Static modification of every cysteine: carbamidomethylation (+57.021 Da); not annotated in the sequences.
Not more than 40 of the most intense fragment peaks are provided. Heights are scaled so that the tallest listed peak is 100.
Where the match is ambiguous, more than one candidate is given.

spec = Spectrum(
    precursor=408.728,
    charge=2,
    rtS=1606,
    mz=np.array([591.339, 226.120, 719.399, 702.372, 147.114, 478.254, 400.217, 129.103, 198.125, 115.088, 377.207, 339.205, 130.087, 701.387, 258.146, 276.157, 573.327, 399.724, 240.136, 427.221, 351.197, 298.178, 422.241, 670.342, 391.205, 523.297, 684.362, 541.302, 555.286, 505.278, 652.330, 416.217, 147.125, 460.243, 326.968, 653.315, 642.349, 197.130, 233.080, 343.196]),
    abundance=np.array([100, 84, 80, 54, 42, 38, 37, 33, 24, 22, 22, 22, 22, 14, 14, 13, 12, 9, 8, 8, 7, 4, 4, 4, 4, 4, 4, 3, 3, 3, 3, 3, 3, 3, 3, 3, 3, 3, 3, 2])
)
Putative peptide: PQLTTEK (prob. 0.99)
Bond coverage: 6 of 6; Source protein: Short/branched chain specific acyl-CoA dehydrogenase, mitochondrial (ACADSB, P45954); Taxon: Homo sapiens; Observed mass: 815.441 Da; Order taken from the database: none
Annotated peaks:
- y1-H2O, 129.103
- y1-NH3, 130.087
- y1, 147.114
- a2, 198.125
- b2, 226.120
- y2-H2O, 258.146
- y2, 276.157
- b3, 339.205
- y6-H2O 2+, 351.197
- y3, 377.207
- parent-H2O 2+, 399.724
- parent-NH3 2+, 400.217
- b4-H2O, 422.241
- y4-H2O, 460.243
- y4, 478.254
- b5-H2O, 523.297
- b5, 541.302
- y5-H2O, 573.327
- y5, 591.339
- a6, 642.349
- b6-H2O, 652.330
- b6-NH3, 653.315
- b6, 670.342
- y6-H2O, 701.387
- y6-NH3, 702.372
- y6, 719.399

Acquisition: Biological source: Homo sapiens. The spectra were recorded with HCD fragmentation.